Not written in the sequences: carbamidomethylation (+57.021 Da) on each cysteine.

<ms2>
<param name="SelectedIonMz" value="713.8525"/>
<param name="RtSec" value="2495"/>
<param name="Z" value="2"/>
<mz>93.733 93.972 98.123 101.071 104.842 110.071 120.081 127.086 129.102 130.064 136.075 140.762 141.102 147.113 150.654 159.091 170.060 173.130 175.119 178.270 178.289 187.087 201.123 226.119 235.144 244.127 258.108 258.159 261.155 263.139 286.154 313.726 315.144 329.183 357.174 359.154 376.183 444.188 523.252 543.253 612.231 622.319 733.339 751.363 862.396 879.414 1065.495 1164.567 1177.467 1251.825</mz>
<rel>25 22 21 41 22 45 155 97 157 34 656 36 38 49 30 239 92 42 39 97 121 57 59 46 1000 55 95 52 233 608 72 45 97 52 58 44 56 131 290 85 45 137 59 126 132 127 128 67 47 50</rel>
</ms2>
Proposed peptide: YVVWQEVFDNK (confidence 0.99)
Calculated mass: 1425.6929 Da | Precursor error: -1.7 ppm | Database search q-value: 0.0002 | Precursor neutral mass: 1425.690 Da | Peptide ends: one end was not made by the enzyme | Order not shown by the fragments: Y1-V2
Fragment ions:
147.113 → y1
261.155 → y2
376.183 → y3
523.252 → y4
622.319 → y5
751.363 → y6
879.414 → y7
1065.495 → y8
1164.567 → y9
263.139 → b2
129.102 → y1-H2O
244.127 → y2-NH3
359.154 → y3-NH3
862.396 → y7-NH3
235.144 → a2
258.108 → QE internal
258.159 → VW-CO internal
286.154 → VW internal
315.144 → WQ internal
357.174 → QEV internal
444.188 → WQE internal
543.253 → VWQE internal
101.071 → imm(Q)
120.081 → imm(F)
136.075 → imm(Y)
159.091 → imm(W)

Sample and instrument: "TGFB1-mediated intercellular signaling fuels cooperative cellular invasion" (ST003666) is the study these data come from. Sample origin: Homo sapiens. Conditions of this sample: material: conditioned medium; strain: follower subpopulation. Digested with trypsin. Instrument used: Thermo Orbitrap Fusion Lumos Tribrid. Fragmentation used: HCD.